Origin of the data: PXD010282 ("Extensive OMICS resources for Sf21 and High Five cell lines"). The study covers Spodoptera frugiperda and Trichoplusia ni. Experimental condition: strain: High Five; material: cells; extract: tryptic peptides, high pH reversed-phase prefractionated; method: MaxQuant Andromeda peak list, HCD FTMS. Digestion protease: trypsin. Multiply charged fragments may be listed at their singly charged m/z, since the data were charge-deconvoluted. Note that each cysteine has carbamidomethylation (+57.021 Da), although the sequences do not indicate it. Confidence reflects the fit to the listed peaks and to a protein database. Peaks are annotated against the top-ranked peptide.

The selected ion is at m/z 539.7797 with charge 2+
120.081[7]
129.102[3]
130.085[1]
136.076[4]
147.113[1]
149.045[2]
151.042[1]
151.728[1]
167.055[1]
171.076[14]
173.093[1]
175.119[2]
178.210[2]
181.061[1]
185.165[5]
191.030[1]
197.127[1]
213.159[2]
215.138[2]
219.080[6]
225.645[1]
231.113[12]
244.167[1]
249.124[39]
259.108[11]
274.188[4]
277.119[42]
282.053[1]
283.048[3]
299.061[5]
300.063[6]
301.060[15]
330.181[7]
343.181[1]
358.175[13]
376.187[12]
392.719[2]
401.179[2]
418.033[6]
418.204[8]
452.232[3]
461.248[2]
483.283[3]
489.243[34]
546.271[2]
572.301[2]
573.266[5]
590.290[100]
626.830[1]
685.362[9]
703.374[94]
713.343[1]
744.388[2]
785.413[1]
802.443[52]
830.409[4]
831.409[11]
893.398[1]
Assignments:
  418.204 y3 +NRE
  489.243 y4 +A
  590.290 y5 +T
  703.374 y6 +L
  802.443 y7 +V
  277.119 b2 +EF
  376.187 b3 +V
  401.179 y3-17
  573.266 y5-17
  685.362 y6-18
  785.413 y7-17
  392.719 y7-18^2+
  259.108 b2-18
  358.175 b3-18
  249.124 a2
  173.093 int. TA
  185.165 int. VL-28
  197.127 int. LT-18
  213.159 int. VL
  215.138 int. LT
  120.081 imm(F)
Possible identities:
#1 EFVLTANRE - firm, 99%
Formula: C47H75N13O16
Theoretical neutral mass: 1077.5455 Da
Precursor mass error: -0.6 ppm
Intensity explained: 76%
Backbone bonds with an ion: 5 of 8
Protein's organism: Trichoplusia ni
Order taken from the database: E1-F2, N7-E9